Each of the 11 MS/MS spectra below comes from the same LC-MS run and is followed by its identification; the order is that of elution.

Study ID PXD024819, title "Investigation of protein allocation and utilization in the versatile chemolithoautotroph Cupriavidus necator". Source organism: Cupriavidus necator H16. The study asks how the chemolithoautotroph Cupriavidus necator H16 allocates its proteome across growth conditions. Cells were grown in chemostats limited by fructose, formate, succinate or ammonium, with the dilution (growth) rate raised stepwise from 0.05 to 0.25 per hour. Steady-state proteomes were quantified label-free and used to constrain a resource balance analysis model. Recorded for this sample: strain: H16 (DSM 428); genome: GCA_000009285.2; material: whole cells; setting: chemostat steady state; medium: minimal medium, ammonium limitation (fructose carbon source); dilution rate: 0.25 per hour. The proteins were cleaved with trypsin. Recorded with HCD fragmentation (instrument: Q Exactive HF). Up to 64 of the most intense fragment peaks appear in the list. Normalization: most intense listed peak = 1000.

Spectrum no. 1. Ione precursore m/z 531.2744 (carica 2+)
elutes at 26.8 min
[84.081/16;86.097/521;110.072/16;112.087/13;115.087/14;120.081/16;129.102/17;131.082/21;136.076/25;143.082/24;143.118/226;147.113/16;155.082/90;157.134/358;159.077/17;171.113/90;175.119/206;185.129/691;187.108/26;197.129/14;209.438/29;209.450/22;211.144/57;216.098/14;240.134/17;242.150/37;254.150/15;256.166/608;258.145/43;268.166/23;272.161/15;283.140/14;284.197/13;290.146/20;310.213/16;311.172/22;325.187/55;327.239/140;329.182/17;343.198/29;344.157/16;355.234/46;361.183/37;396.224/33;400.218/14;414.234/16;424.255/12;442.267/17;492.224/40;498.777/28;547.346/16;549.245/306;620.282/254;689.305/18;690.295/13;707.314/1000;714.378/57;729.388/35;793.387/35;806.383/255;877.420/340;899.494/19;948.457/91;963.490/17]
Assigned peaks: 175.119 [y1 +R], 290.146 [y2 +D], 361.183 [y3 +A], 492.224 [y4 +M], 549.245 [y5 +G], 620.282 [y6 +A], 707.314 [y7 +S], 806.383 [y8 +V], 877.420 [y9 +A], 948.457 [y10 +A], 185.129 [b2 +LA], 256.166 [b3 +A], 355.234 [b4 +V], 442.267 [b5 +S], 344.157 [y3-NH3], 689.305 [y7-H2O], 690.295 [y7-NH3], 424.255 [b5-H2O], 157.134 [a2], 327.239 [a4], 115.087 [AA-CO internal], 131.082 [SA-CO internal], 143.082 [AA internal], 143.118 [AV-CO internal], 159.077 [SA internal], 171.113 [AV internal], 187.108 [VS internal], 216.098 [SAG internal], 240.134 [AVS-H2O internal], 242.150 [AAV internal], 258.145 [AVS internal], 329.182 [AAVS internal], 86.097 [imm(L/I)], 112.087 [imm(R-NH3)]
Suggested sequence: LAAVSAGMADR
Confidence: secure, 99%
Calculated monoisotopic mass: 1060.5335 Da; Bond coverage: 10 of 10; From protein: 5-methyltetrahydropteroyltriglutamate--homocysteine methyltransferase (metE, Q0K0V6); Measured neutral mass: 1060.534 Da; Order not fixed by the main ion series: none

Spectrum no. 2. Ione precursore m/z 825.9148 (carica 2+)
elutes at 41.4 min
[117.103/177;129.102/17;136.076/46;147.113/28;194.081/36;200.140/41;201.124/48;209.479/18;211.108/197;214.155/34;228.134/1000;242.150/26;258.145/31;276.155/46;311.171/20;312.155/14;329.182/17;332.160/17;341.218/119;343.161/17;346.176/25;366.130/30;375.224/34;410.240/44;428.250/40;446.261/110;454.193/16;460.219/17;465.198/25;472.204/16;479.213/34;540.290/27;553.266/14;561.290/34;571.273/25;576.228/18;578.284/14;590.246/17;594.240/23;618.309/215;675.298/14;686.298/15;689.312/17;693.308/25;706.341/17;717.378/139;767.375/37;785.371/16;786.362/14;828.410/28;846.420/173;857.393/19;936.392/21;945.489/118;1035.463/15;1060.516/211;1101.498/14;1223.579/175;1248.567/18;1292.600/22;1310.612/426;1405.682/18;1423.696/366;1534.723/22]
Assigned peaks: 147.113 [y1 +K], 276.155 [y2 +E], 375.224 [y3 +V], 446.261 [y4 +A], 561.290 [y5 +D], 618.309 [y6 +G], 717.378 [y7 +V], 846.420 [y8 +E], 945.489 [y9 +V], 1060.516 [y10 +D], 1223.579 [y11 +Y], 1310.612 [y12 +S], 1423.696 [y13 +I], 228.134 [b2 +VQ], 341.218 [b3 +I], 428.250 [b4 +S], 706.341 [b6 +YD], 129.102 [y1-H2O], 258.145 [y2-H2O], 828.410 [y8-H2O], 1292.600 [y12-H2O], 1405.682 [y13-H2O], 1534.723 [y14-NH3], 767.375 [y14-H2O++], 211.108 [b2-NH3], 410.240 [b4-H2O], 689.312 [b6-NH3], 200.140 [a2], 201.124 [IS internal], 214.155 [QI-CO internal], 242.150 [QI internal], 311.171 [QIS-H2O internal], 329.182 [QIS internal], 343.161 [VGDA internal], 366.130 [SYD internal], 465.198 [SYDV internal], 479.213 [ISYD internal], 136.076 [imm(Y)]
Suggested sequence: VQISYDVEVGDAVEK
Confidence: secure, 99%
Calculated monoisotopic mass: 1649.8148 Da; Bond coverage: 13 of 14; From protein: Type VI secretion system contractile sheath small subunit (tssB, Q0JYF8); Measured neutral mass: 1649.815 Da; Order not fixed by the main ion series: V1-Q2

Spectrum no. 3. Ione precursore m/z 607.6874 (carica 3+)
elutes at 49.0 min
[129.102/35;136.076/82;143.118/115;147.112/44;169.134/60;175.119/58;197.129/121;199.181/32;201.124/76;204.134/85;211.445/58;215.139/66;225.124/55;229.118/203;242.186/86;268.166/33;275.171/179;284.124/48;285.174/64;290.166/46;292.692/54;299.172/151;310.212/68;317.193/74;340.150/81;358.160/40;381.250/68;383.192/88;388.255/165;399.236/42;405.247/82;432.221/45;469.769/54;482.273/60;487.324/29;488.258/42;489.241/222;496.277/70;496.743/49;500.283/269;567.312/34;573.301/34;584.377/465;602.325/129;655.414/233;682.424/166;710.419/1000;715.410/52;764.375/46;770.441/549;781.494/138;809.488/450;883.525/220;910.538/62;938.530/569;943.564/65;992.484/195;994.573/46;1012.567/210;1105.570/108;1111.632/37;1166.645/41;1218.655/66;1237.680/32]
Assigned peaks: 147.112 [y1 +K], 204.134 [y2 +G], 275.171 [y3 +A], 388.255 [y4 +I], 487.324 [y5 +V], 584.377 [y6 +P], 292.692 [y6++], 655.414 [y7 +A], 770.441 [y8 +D], 883.525 [y9 +L], 1012.567 [y10 +E], 1111.632 [y11 +V], 399.236 [b3 +RIE], 500.283 [b4 +T], 299.172 [b5++ +P], 710.419 [b6 +L], 809.488 [b7 +V], 405.247 [b7++], 938.530 [b8 +E], 469.769 [b8++], 1166.645 [b10 +LD], 1237.680 [b11 +A], 129.102 [y1-H2O], 482.273 [b4-H2O], 290.166 [b5-H2O++], 682.424 [a6], 781.494 [a7], 910.538 [a8], 169.134 [PV-CO internal], 197.129 [PV internal], 201.124 [VE-CO internal], 229.118 [VE internal], 268.166 [APV internal], 284.124 [DAP internal], 310.212 [PLV internal], 340.150 [ELD-H2O internal], 358.160 [ELD internal], 381.250 [APVI internal], 383.192 [DAPV internal]
Suggested sequence: RIETPLVELDAPVIAGK
Confidence: secure, 99%
Calculated monoisotopic mass: 1820.0407 Da; Bond coverage: 14 of 16; From protein: Uracil phosphoribosyltransferase (upp, Q0KD57); Measured neutral mass: 1820.040 Da; Order not fixed by the main ion series: R1-E3
Probable co-eluting peptide: FYRPAEVELLIGNAAR (3+, m/z 607.00): 175.119 [y1], 317.193 [y3], 488.258 [y5], 764.375 [b6], 992.484 [b8], 1105.570 [b9], 1218.655 [b10]

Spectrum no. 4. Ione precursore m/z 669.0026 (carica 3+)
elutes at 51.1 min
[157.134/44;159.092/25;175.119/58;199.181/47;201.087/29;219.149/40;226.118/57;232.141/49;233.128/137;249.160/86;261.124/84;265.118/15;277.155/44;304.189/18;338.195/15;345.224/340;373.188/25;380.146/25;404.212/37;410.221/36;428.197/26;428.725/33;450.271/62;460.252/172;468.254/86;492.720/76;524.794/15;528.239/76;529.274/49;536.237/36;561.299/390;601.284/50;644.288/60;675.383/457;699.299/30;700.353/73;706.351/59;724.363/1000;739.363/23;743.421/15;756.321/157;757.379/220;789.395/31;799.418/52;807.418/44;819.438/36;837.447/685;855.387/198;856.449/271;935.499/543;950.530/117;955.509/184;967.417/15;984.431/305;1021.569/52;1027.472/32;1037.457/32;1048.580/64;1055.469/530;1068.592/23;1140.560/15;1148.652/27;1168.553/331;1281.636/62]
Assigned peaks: 175.119 [y1 +R], 232.141 [y2 +G], 345.224 [y3 +I], 460.252 [y4 +D], 561.299 [y5 +T], 724.363 [y6 +Y], 837.447 [y7 +I], 950.530 [y8 +I], 1021.569 [y9 +A], 536.237 [b4], 699.299 [b5 +Y], 756.321 [b6 +G], 855.387 [b7 +V], 428.197 [b7++], 984.431 [b8 +E], 492.720 [b8++], 1055.469 [b9 +A], 528.239 [b9++], 1168.553 [b10 +I], 1281.636 [b11 +I], 706.351 [y6-H2O], 819.438 [y7-H2O], 410.221 [y7-H2O++], 1037.457 [b9-H2O], 1027.472 [a9], 1140.560 [a10], 201.087 [EA internal], 249.160 [IY-CO internal], 265.118 [YT internal], 277.155 [IY internal], 380.146 [YTD internal]
Suggested sequence: KYEDYGVEAIIYTDIGR
Confidence: secure, 99%
Calculated monoisotopic mass: 2003.9840 Da; Bond coverage: 13 of 16; From protein: 1-(5-phosphoribosyl)-5-[(5-phosphoribosylamino)methylideneamino] imidazole-4-carboxamide isomerase (hisA, Q0K692); Measured neutral mass: 2003.986 Da; Order not fixed by the main ion series: K1-D4
Probable co-eluting peptide: GVKDEDIVVLPYPQFGVK (3+, m/z 668.37): 450.271 [y4], 644.288 [b6], 675.383 [y6], 935.499 [y8], 955.509 [b9], 1048.580 [y9], 1068.592 [b10]

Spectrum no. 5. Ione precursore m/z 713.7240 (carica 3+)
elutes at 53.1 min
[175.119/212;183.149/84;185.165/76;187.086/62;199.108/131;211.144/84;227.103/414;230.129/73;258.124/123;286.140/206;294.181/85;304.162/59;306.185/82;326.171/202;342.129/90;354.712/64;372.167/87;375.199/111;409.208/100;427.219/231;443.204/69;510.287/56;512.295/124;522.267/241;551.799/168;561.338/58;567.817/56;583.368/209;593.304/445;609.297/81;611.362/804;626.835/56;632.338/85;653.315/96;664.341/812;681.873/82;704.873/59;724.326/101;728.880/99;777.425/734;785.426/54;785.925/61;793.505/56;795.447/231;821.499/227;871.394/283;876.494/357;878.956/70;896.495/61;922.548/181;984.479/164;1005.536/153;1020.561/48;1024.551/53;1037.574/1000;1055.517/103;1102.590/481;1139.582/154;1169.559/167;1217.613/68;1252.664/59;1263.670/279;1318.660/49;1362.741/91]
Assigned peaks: 175.119 [y1 +R], 304.162 [y2 +E], 375.199 [y3 +A], 522.267 [y4 +F], 593.304 [y5 +A], 664.341 [y6 +A], 777.425 [y7 +I], 876.494 [y8 +V], 1005.536 [y9 +E], 1102.590 [y10 +P], 551.799 [y10++], 1217.613 [y11 +D], 1318.660 [y12 +T], 512.295 [b4], 611.362 [b5 +V], 306.185 [b5++], 354.712 [b6++ +P], 821.499 [b7 +L], 922.548 [b8 +T], 1037.574 [b9 +D], 567.817 [b10++ +P], 1263.670 [b11 +E], 632.338 [b11++], 1362.741 [b12 +V], 681.873 [b12++], 510.287 [b9-H2O++], 583.368 [a5], 793.505 [a7], 183.149 [PL-CO internal], 199.108 [PE-CO internal], 211.144 [PL internal], 227.103 [PE internal], 326.171 [PEV internal], 342.129 [DPE internal], 427.219 [PLTD internal], 653.315 [PLTDPE internal]
Suggested sequence: RLQNVPLTDPEVIAAFAER
Confidence: secure, 99%
Calculated monoisotopic mass: 2138.1484 Da; Bond coverage: 15 of 18; From protein: Phosphoribosylamine--glycine ligase (purD, Q0KD60); Measured neutral mass: 2138.150 Da; Order not fixed by the main ion series: R1-N4
Probable co-eluting peptide: GDLVGELGFIDQTPHSLSVR (3+, m/z 714.04): 286.140 [b3], 561.338 [y5], 795.447 [y7], 896.495 [y8], 1024.551 [y9], 1139.582 [y10], 1252.664 [y11]

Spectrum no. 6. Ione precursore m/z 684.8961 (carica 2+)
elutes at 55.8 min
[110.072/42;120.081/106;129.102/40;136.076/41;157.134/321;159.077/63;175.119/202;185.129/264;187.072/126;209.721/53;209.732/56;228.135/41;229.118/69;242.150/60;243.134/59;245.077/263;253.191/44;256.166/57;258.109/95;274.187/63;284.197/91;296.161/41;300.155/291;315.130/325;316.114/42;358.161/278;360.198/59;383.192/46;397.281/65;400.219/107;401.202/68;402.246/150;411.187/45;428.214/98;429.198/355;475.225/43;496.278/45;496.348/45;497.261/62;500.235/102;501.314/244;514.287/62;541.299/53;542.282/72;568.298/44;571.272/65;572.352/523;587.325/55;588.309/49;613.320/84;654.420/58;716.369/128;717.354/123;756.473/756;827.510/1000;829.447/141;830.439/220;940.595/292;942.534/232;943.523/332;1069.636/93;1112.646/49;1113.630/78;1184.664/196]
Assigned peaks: 175.119 [y1 +R], 274.187 [y2 +V], 402.246 [y3 +Q], 501.314 [y4 +V], 572.352 [y5 +A], 756.473 [y7 +AL], 827.510 [y8 +A], 940.595 [y9 +L], 1069.636 [y10 +E], 1184.664 [y11 +D], 185.129 [b2 +AL], 300.155 [b3 +D], 429.198 [b4 +E], 542.282 [b5 +L], 613.320 [b6 +A], 411.187 [b4-H2O], 157.134 [a2], 401.202 [a4], 514.287 [a5], 228.135 [VQ internal], 229.118 [LD internal], 243.134 [EL internal], 245.077 [DE internal], 256.166 [LAA internal], 284.197 [LAV internal], 358.161 [LDE internal]
Suggested sequence: ALDELAALAVQVR
Confidence: secure, 99%
Calculated monoisotopic mass: 1367.7773 Da; Bond coverage: 10 of 12; From protein: ATP phosphoribosyltransferase regulatory subunit (hisZ, Q0K971); Measured neutral mass: 1367.778 Da; Order not fixed by the main ion series: A1-L2, A7-L8

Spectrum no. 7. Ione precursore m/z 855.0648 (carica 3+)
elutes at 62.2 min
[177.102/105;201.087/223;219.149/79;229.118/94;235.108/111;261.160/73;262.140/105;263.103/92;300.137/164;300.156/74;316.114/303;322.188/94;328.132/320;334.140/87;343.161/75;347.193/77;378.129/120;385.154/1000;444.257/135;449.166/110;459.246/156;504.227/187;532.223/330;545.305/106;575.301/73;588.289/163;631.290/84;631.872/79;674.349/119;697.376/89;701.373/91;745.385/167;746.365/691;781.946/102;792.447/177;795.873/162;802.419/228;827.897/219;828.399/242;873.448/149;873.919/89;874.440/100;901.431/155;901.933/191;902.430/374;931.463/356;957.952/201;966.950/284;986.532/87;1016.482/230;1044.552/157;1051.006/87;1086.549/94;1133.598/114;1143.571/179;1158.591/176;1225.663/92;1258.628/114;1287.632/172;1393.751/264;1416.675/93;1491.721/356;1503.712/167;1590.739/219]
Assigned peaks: 262.140 [y2 +DK], 575.301 [y5 +LAE], 1086.549 [y9], 1143.571 [y10 +G], 1491.721 [y14], 746.365 [y14++], 827.897 [y15++ +Y], 901.431 [y16++ +F], 1051.006 [y19++ +DAI], 201.087 [b2 +AE], 316.114 [b3 +D], 300.156 [DAI internal], 334.140 [FDA internal], 378.129 [DFD internal], 449.166 [DFDA internal], 828.399 [y15++ M+1], 901.933 [y16++ M+1], 902.430 [y16++ M+2]
Suggested sequence: AEDFDAIFYPGGHGPLWDLAEDK
Confidence: probable, 90%
Calculated monoisotopic mass: 2562.1703 Da; Bond coverage: 10 of 22; From protein: Intracellular protease/amidase (H16_B2498, Q0JY94); Measured neutral mass: 2562.173 Da; Order not fixed by the main ion series: A1-E2, D5-I7, P10-H13, P15-D18, L19-E21, D22-K23

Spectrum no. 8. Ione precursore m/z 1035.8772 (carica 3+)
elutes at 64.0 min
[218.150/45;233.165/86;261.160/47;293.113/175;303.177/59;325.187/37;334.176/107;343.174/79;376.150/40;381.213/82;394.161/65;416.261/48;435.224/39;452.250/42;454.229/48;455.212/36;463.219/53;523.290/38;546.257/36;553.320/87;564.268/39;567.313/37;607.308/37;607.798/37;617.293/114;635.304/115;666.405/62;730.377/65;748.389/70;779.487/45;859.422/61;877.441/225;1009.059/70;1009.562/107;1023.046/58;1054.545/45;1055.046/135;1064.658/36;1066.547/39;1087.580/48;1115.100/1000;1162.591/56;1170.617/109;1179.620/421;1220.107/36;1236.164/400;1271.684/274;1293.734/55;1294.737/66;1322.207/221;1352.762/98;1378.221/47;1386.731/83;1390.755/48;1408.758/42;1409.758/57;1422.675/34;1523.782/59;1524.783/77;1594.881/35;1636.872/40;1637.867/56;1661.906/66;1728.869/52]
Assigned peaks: 218.150 [y2 +AK], 381.213 [y3 +Y], 452.250 [y4 +A], 523.290 [y5 +A], 1087.580 [y10], 1390.755 [y12 +RF], 1661.906 [y15 +TAV], 1009.059 [y18++ +ELI], 1179.620 [y21++ +EPD], 1236.164 [y22++ +L], 1271.684 [y23++ +A], 1322.207 [y24++ +T], 1386.731 [y25++ +E], 334.176 [b3 +GLY], 463.219 [b4 +E], 564.268 [b5 +T], 635.304 [b6 +A], 748.389 [b7 +L], 877.441 [b8 +E], 1115.100 [b20++], 435.224 [y4-NH3], 1170.617 [y21-H2O++], 1378.221 [y25-NH3++], 546.257 [b5-H2O], 617.293 [b6-H2O], 730.377 [b7-H2O], 859.422 [b8-H2O], 607.308 [a6], 293.113 [YE internal], 376.150 [YET-H2O internal], 394.161 [YET internal], 455.212 [LEPD internal], 1009.562 [y18++ M+1]
Suggested sequence: GLYETALEPDELITAVRFPIPEQAAYAK
Confidence: secure, 99%
Calculated monoisotopic mass: 3104.6070 Da; Bond coverage: 15 of 27; From protein: Carbon monoxide dehydrogenase homolog, medium chain (coxM1, Q0KEI4); Measured neutral mass: 3104.610 Da; Order not fixed by the main ion series: G1-Y3, P9-D10, E11-I13, T14-V16, R17-F18, P19-I20, P21-Q23, A27-K28

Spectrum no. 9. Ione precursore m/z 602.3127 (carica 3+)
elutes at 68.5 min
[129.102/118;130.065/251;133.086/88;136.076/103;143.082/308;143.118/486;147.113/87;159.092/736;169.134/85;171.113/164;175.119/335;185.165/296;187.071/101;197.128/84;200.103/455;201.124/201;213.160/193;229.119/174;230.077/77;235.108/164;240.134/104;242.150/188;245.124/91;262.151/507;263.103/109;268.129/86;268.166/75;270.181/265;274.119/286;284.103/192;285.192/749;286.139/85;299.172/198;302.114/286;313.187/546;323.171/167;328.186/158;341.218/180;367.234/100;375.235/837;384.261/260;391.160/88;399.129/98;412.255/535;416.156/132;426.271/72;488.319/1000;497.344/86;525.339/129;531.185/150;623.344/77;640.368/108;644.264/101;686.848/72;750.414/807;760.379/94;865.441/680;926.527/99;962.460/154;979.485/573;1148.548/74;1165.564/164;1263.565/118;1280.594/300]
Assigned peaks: 175.119 [y1 +R], 262.151 [y2 +S], 375.235 [y3 +L], 488.319 [y4 +L], 750.414 [y6 +FD], 865.441 [y7 +D], 979.485 [y8 +N], 1165.564 [y9 +W], 1280.594 [y10 +D], 143.082 [b2 +AA], 200.103 [b3 +G], 313.187 [b4 +I], 412.255 [b5 +V], 525.339 [b6 +I], 640.368 [b7 +D], 245.124 [y2-NH3], 962.460 [y8-NH3], 1148.548 [y9-NH3], 1263.565 [y10-NH3], 285.192 [a4], 384.261 [a5], 497.344 [a6], 143.118 [GI-CO internal], 171.113 [GI internal], 185.165 [IV-CO internal], 201.124 [LS internal], 213.160 [IV internal], 229.119 [ID internal], 230.077 [ND internal], 235.108 [DF-CO internal], 242.150 [AGI internal], 263.103 [DF internal], 270.181 [GIV internal], 274.119 [DW-CO internal], 302.114 [DW internal], 328.186 [VID internal], 341.218 [AGIV internal], 416.156 [DWN internal], 531.185 [DWND internal], 159.092 [imm(W)]
Suggested sequence: AAGIVIDWNDFDLLSR
Confidence: secure, 99%
Calculated monoisotopic mass: 1803.9155 Da; Bond coverage: 13 of 15; From protein: Phosphogluconate dehydratase (edd1, Q0KCF2); Measured neutral mass: 1803.916 Da; Order not fixed by the main ion series: F11-D12

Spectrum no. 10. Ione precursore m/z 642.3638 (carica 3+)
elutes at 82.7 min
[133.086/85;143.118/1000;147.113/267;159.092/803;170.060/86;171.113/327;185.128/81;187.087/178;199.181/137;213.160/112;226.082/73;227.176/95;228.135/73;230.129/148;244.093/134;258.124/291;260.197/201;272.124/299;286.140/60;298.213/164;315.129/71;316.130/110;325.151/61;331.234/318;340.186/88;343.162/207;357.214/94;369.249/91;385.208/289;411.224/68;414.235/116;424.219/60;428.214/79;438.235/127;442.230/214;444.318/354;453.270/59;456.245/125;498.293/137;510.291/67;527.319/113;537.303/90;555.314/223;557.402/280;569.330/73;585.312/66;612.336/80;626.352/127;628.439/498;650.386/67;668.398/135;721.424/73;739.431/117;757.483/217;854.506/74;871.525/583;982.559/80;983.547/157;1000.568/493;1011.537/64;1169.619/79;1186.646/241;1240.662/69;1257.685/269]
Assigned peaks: 147.113 [y1 +K], 260.197 [y2 +I], 331.234 [y3 +A], 444.318 [y4 +L], 557.402 [y5 +I], 628.439 [y6 +A], 757.483 [y7 +E], 871.525 [y8 +N], 1000.568 [y9 +E], 1186.646 [y10 +W], 1257.685 [y11 +A], 171.113 [b2 +GL], 228.135 [b3 +G], 343.162 [b4 +D], 442.230 [b5 +V], 555.314 [b6 +L], 668.398 [b7 +I], 739.431 [b8 +A], 854.506 [y8-NH3], 982.559 [y9-H2O], 983.547 [y9-NH3], 1169.619 [y10-NH3], 585.312 [y10-NH3++], 1240.662 [y11-NH3], 325.151 [b4-H2O], 424.219 [b5-H2O], 537.303 [b6-H2O], 650.386 [b7-H2O], 721.424 [b8-H2O], 143.118 [a2], 414.235 [a5], 527.319 [a6], 185.128 [IA internal], 199.181 [LI-CO internal], 213.160 [VL internal], 226.082 [EN-H2O internal], 227.176 [LI internal], 230.129 [AW-CO internal], 244.093 [EN internal], 258.124 [AW internal], 272.124 [GDV internal], 286.140 [LGD internal], 298.213 [LIA internal], 315.129 [NEA internal], 316.130 [WE internal], 369.249 [AILA internal], 385.208 [LGDV internal], 428.214 [NEAI internal], 159.092 [imm(W)]
Suggested sequence: GLGDVLIAWENEAILAIK
Confidence: secure, 99%
Calculated monoisotopic mass: 1924.0670 Da; Bond coverage: 16 of 17; From protein: Sulfate-binding protein (cysP, Q0K9H7); Measured neutral mass: 1924.070 Da; Order not fixed by the main ion series: G1-L2

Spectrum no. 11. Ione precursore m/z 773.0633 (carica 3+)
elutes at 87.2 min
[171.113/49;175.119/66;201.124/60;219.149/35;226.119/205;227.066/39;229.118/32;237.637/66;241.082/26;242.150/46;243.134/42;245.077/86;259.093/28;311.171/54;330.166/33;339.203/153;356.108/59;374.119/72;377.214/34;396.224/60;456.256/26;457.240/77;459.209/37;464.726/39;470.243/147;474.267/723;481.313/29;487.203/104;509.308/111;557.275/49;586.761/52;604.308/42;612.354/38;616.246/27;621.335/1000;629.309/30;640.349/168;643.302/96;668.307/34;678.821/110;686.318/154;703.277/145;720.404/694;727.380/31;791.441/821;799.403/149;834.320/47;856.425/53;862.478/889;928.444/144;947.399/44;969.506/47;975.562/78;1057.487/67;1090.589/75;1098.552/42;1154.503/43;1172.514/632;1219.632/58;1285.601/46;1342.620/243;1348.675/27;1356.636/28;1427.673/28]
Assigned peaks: 175.119 [y1 +R], 377.214 [y3 +TT], 474.267 [y4 +P], 237.637 [y4++], 621.335 [y5 +F], 311.171 [y5++], 720.404 [y6 +V], 791.441 [y7 +A], 862.478 [y8 +A], 975.562 [y9 +I], 1090.589 [y10 +D], 1219.632 [y11 +E], 1348.675 [y12 +E], 171.113 [b2 +GI], 396.224 [b4 +PQ], 509.308 [b5 +L], 640.349 [b6 +M], 727.380 [b7 +S], 856.425 [b8 +E], 969.506 [b9 +L], 1098.552 [b10 +E], 1342.620 [b12 +ED], 456.256 [y4-H2O], 457.240 [y4-NH3], 604.308 [y5-NH3], 481.313 [a5], 612.354 [a6], 201.124 [DI-CO internal], 226.119 [PQ internal], 227.066 [ED-H2O internal], 229.118 [DI internal], 241.082 [EE-H2O internal], 242.150 [QL internal], 243.134 [EL internal], 245.077 [ED internal], 259.093 [EE internal], 330.166 [SEL internal], 339.203 [IPQ internal], 356.108 [EED-H2O internal], 374.119 [EED internal], 459.209 [SELE internal], 470.243 [PQLM internal], 487.203 [LEED internal], 557.275 [PQLMS internal], 686.318 [PQLMSE internal]
Suggested sequence: GIPQLMSELEEDIAAVFPTTR
Confidence: secure, 99%
Calculated monoisotopic mass: 2316.1671 Da; Bond coverage: 17 of 20; From protein: Phosphoenolpyruvate carboxylase (ppc, Q0K7M4); Measured neutral mass: 2316.168 Da; Order not fixed by the main ion series: G1-I2, P3-Q4